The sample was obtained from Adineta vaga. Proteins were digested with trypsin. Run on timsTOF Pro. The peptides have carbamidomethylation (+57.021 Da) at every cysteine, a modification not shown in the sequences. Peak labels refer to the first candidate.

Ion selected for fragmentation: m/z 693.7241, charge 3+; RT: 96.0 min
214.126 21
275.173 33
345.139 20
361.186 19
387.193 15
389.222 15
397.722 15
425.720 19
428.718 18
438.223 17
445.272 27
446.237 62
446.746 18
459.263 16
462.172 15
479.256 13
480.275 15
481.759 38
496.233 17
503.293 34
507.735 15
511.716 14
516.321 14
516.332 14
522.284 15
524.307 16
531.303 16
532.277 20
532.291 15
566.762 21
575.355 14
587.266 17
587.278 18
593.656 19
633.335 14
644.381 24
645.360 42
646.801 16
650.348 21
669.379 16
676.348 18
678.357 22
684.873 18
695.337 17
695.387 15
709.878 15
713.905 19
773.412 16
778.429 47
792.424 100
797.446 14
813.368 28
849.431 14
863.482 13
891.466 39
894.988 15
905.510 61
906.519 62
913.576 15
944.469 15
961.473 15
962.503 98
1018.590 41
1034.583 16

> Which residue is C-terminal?
That is lysine (K).

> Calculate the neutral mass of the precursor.
Mass (neutral) 2078.150 Da, computed as (m/z − 1.00728) × 3.

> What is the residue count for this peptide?
19 residues in total.

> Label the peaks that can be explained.
y2 +QK	275.173
y4 +AV	445.272
y5 +A	516.321
y6 +E	645.360
y7 +F	792.424
y8 +L	905.510
y9 +L	1018.590
b6	678.357
b7++ +V	389.222
b8 +N	891.466
b8++	446.237
b9 +A	962.503
b9++	481.759
b12++ +VLL	644.381
b10-H2O++	522.284
b14-H2O++	773.412
y8 M+1	906.519

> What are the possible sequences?
LQAHDIVNAVLLFEAAVQK
Chance of being right: 99%

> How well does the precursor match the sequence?
Expected m/z 693.7248; deviation -0.9 ppm.

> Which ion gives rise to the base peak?
The signal at m/z 792.424 is annotated y7: the last 7 residues (FEAAVQK), charge 1+.

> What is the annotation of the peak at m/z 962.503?
m/z 962.503 = b9; the first 9 residues (LQAHDIVNA), charge 1+.